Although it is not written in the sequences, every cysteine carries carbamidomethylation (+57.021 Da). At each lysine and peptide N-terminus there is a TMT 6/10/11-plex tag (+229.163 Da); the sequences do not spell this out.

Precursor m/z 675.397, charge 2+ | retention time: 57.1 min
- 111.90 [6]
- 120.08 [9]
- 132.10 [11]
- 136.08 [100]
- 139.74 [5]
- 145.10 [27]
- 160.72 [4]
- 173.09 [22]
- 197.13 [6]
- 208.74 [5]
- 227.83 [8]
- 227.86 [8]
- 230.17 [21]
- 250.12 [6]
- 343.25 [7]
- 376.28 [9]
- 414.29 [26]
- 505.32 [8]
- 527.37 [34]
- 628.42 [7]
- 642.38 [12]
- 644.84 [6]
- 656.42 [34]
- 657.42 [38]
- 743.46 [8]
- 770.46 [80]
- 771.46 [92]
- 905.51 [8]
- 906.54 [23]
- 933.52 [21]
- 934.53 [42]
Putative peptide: LALENYITAL (99%)
Mods: only the fixed ones | Formula: C60[13C]4H105N12[15N]O18 | Calculated mass: 1348.7805 Da | Backbone bonds with an ion: 7 of 9 | Organism: Homo sapiens | Neutral mass: 1348.779 Da | Specificity: one end was not made by the enzyme
Matched peaks: 132.10 is y1, 343.25 is b1, 414.29 is b2, 527.37 is b3, 656.42 is b4, 770.46 is b5, 933.52 is b6, 628.42 is a4, 145.10 is internal TA-CO, 173.09 is internal TA, 136.08 is imm. Y, 230.17 is whole tag

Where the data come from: Biological source: Homo sapiens. The sample: material: vitreous humor. Peptides were generated by digestion with trypsin. Which instrument and fragmentation? Orbitrap Exploris 480 and HCD.